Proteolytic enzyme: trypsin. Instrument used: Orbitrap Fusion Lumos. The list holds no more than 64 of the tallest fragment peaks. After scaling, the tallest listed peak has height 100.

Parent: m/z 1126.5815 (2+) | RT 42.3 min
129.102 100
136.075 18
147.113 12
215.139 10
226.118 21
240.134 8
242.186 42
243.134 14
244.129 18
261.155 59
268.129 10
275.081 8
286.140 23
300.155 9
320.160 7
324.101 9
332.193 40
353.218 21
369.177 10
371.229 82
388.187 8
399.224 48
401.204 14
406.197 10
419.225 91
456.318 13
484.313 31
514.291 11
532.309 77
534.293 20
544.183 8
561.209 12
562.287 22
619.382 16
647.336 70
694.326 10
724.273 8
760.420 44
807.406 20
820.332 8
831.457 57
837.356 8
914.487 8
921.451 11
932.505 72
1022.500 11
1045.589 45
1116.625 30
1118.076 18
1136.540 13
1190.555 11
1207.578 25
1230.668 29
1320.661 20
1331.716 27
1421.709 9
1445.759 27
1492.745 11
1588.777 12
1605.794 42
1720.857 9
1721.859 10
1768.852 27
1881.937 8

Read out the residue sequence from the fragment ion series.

At charge 2+, a precursor m/z of 1126.5815 gives a neutral mass of 2251.148 Da.

y ladder, read from the C-terminal end, beginning with water plus a proton (19.018):
y1 147.113: +128.095 = K
y2 261.155: +114.042 = N
y3 332.193: +71.038 = A
y4 419.225: +87.032 = S
y5 532.309: +113.084 = L/I
y6 647.336: +115.027 = D
y7 760.420: +113.084 = L/I
y8 831.457: +71.037 = A
y9 932.505: +101.048 = T
y10 1045.589: +113.084 = L/I
y11 1116.625: +71.036 = A
y12 1230.668: +114.043 = N
y13 1331.716: +101.048 = T
y14 1445.759: +114.043 = N
y15 1605.794: +160.035 = C(+57.02)
y16 1768.852: +163.058 = Y
y17 1881.937: +113.085 = L/I
From the last y ion to the whole peptide (MH+): 370.22 = an unread stretch

b-ion series, N-terminus onward, starting at 1.007 (a proton):
b2 242.186: +241.179 = perhaps K + L/I (order unknown)
b3 371.229: +129.043 = E
b4 484.313: +113.084 = L/I
b6 807.406: +323.093 = perhaps C(+57.02) + Y (order unknown)
b7 921.451: +114.045 = N
b8 1022.500: +101.049 = T
b9 1136.540: +114.040 = N
b10 1207.578: +71.038 = A
b11 1320.661: +113.083 = L/I
b12 1421.709: +101.048 = T
b13 1492.745: +71.036 = A
b15 1720.857: +228.112 = perhaps D + L/I, or E + V, or M + P (order unknown)

The steps fix <gap 241.179>ELYC[+57.0215]NTNALTALDLSANK, where a mass stands for residues that they leave open. I and L are not distinguished.

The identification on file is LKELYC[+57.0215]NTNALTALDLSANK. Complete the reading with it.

Gap 241.179 -> LK (241.179)
Calculated mass 2251.152 Da; observed 2251.148 Da.

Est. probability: 0.99
Peak assignments: y1-H2O at 129.102 | imm. Y at 136.075 | y1 at 147.113 | int. LT at 215.139 | b2 at 242.186 | int. EL at 243.134 | y2-NH3 at 244.129 | y2 at 261.155 | int. C[+57.0215]N at 275.081 | int. ALD at 300.155 | int. YC[+57.0215] at 324.101 | y3 at 332.193 | b3-H2O at 353.218 | b3 at 371.229 | int. ELY-H2O at 388.187 | int. TALD at 401.204 | int. ELY at 406.197 | y4 at 419.225 | a4 at 456.318 | b4 at 484.313 | y5 at 532.309 | int. KELY at 534.293 | y6 at 647.336 | y7 at 760.420 | b6 at 807.406 | y8 at 831.457 | y9-H2O at 914.487 | b7 at 921.451 | y9 at 932.505 | b8 at 1022.500 | y10 at 1045.589 | y11 at 1116.625 | precursor-NH3 2+ at 1118.076 | b9 at 1136.540 | b10-NH3 at 1190.555 | b10 at 1207.578 | y12 at 1230.668 | b11 at 1320.661 | y13 at 1331.716 | b12 at 1421.709 | y14 at 1445.759 | b13 at 1492.745 | y15 at 1605.794 | b15 at 1720.857 | b15 isotope at 1721.859 | y16 at 1768.852 | y17 at 1881.937